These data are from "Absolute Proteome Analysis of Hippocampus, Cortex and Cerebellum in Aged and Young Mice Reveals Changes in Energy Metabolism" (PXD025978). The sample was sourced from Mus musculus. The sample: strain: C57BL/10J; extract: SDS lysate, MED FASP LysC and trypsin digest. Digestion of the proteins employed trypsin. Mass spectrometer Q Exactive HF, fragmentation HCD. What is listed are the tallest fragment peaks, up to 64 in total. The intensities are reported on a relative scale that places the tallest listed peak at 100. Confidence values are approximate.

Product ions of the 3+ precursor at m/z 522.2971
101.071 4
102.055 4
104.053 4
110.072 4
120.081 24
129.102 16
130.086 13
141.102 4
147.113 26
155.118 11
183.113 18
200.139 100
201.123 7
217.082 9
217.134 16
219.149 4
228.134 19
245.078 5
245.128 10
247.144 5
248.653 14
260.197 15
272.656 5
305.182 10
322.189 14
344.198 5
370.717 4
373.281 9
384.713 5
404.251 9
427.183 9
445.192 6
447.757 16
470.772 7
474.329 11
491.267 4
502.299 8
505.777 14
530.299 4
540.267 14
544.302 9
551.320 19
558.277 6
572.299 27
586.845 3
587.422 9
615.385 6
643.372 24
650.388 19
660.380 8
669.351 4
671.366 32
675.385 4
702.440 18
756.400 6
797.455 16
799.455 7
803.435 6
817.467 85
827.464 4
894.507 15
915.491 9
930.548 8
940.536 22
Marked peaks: y1+ = 147.113, y3+ = 305.182, y4+ = 404.251, y5+ = 551.320, y6+ = 650.388, y7+ = 797.455, y8+ = 894.507, y8++ = 447.757, b2+ = 228.134, b5+ = 572.299, b6+ = 671.366, b7++ = 384.713, b8+ = 915.491, y1-H2O+ = 129.102, y1-NH3+ = 130.086, a2+ = 200.139, a5+ = 544.302, a6+ = 643.372, PF-CO internal = 217.134, FV-CO internal = 219.149, PF internal = 245.128, FV internal = 247.144, VPF internal = 344.198, PFVF internal = 491.267, immonium Q = 101.071, immonium M = 104.053, immonium F = 120.081
Proposed sequence: VQRGMVPFVFVGTK
Reliability: very strong
Mods: none | Chemical formula: C73H117N19O17S | Precursor neutral mass: 1563.869 Da | Residues whose order the peaks leave open: V1-Q2, R3-M5, G12-T13